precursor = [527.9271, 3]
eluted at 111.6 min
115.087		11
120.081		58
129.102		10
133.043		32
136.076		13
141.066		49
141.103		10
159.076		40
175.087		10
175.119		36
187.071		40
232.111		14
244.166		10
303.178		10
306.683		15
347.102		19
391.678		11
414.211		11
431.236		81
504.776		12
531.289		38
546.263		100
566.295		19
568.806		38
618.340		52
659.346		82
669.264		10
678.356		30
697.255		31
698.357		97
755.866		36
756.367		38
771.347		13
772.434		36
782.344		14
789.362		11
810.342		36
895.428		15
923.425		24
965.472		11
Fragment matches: -
Ranked matches: unidentified
Neutral mass: 1580.759 Da

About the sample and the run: The sample under study is from Macaca mulatta. Sample details: material: cerebrospinal fluid. Digestion of the proteins employed trypsin. Acquired on Q Exactive with HCD.